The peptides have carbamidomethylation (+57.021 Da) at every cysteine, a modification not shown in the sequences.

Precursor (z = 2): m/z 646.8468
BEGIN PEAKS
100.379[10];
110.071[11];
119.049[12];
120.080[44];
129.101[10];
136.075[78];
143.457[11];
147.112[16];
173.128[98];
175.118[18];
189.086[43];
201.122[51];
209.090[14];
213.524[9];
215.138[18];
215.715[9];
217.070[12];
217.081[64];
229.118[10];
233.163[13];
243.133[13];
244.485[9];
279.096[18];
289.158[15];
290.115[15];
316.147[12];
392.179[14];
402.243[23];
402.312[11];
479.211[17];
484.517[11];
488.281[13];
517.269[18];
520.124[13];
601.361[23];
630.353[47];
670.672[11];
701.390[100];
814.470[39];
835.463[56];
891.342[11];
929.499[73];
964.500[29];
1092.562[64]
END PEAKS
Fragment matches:
175.118	y(1)
289.158	y(2)
402.243	y(3)
517.269	y(4)
630.353	y(5)
701.390	y(6)
814.470	y(7)
929.499	y(8)
1092.562	y(9)
201.122	b(2)
479.211	b(4)
173.128	a(2)
229.118	internal DI
279.096	internal YD
392.179	internal LYD
136.075	imm. Y
Plausible peptides:
- SLYDIAIDLNR [very high]
Formula: C57H93N15O19
Calculated monoisotopic mass: 1291.6772 Da
Precursor error: +1.4 ppm
Cleavages seen: 9 of 10
Protein: Dihydrolipoamide acetyltransferase component of pyruvate dehydrogenase complex (LOC116303664, A0A6P8IQC1)
Residues: 411-421
Residues whose order the peaks leave open: S1-L2

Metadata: Taxonomy: Actinia fragacea. Sample conditions: extract: SDT buffer protein extract, trypsin digest. Peptides were generated by digestion with trypsin. Data were collected on Q Exactive HF.